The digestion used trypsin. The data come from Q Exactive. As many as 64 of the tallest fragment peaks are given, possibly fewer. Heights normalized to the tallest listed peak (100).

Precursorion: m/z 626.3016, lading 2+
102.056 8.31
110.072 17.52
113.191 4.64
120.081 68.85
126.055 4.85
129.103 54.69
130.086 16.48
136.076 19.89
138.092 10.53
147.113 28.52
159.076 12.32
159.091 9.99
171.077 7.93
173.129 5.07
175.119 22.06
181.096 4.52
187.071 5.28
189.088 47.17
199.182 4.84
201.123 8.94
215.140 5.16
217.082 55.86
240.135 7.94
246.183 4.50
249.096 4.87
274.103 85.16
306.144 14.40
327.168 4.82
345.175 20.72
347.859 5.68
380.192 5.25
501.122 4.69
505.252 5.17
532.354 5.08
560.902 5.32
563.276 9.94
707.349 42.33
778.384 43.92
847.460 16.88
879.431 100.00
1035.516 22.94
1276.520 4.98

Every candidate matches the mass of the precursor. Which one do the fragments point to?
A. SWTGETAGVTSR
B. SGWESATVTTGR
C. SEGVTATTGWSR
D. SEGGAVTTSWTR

C, that is, SEGVTATTGWSR. A count of matched b and y ions gives 1 for A, 1 for B, 8 for C and 4 for D.

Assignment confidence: confident, 99%
Fragment annotation: {"102.056": "immonium E", "159.076": "int(TG)", "159.091": "immonium W", "173.129": "int(VT-CO)", "175.119": "y1", "187.071": "int(EG)", "189.088": "a2", "201.123": "int(VT)", "217.082": "b2", "274.103": "b3", "345.175": "y6-H2O^2", "505.252": "y4", "707.349": "y6", "778.384": "y7", "879.431": "y8", "1035.516": "y10"}